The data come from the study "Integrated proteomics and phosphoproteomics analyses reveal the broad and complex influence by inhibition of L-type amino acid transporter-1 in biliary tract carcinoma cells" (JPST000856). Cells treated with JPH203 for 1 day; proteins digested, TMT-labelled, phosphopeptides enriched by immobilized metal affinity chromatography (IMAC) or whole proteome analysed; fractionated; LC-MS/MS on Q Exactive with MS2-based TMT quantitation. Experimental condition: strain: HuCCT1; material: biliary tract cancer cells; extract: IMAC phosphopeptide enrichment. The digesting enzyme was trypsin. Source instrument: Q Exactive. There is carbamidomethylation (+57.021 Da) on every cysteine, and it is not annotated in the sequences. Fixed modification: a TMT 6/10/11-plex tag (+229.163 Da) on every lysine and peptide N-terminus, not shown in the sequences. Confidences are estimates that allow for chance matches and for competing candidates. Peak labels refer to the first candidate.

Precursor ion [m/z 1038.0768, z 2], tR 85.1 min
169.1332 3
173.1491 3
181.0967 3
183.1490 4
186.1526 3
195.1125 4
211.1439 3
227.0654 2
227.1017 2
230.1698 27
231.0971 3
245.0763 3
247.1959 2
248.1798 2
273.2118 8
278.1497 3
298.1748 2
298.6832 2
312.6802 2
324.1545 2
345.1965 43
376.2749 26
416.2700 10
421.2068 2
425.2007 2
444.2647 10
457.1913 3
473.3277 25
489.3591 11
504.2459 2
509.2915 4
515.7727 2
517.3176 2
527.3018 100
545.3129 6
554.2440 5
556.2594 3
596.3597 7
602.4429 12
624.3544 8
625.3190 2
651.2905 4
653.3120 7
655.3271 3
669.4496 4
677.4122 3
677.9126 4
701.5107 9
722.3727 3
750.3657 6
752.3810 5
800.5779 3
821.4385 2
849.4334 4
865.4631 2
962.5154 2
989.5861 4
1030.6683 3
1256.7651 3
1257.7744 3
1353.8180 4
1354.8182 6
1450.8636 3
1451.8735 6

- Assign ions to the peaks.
  y1 +K = 376.2749; y2 +I = 489.3591; y3 +L = 602.4429; y4 +V = 701.5107; y5 +V = 800.5779; y7 +TE = 1030.6683; y9 +PE = 1256.7651; y10 +P = 1353.8180; y10++ = 677.4122; y11 +P = 1450.8636; b1 +D = 345.1965; b2 +V = 444.2647; b3-H3PO4 = 527.3018; b4-H3PO4 = 624.3544; a2 = 416.2700; int PP = 195.1125; int PE = 227.1017; int ET = 231.0971; int PPE = 324.1545; int PPPE = 421.2068; int PPET = 425.2007; int PETE = 457.1913; int PPETE = 554.2440; int PETEV = 556.2594; int PPETEV = 653.3120; int PETEVV = 655.3271; tag ion = 230.1698; y10++ iso1 = 677.9126; y9 iso1 = 1257.7744; y10 iso1 = 1354.8182

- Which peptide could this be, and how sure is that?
  DVT(+79.97)PPPETEVVLIK, 0.99

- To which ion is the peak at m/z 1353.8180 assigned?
  m/z 1353.8180 is identified as y10, representing the last 10 residues (PPETEVVLIK), charge 1+.

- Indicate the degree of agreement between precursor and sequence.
  The calculated value is m/z 1038.0757, and the resulting error is +1.0 ppm.

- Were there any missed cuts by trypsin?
  None.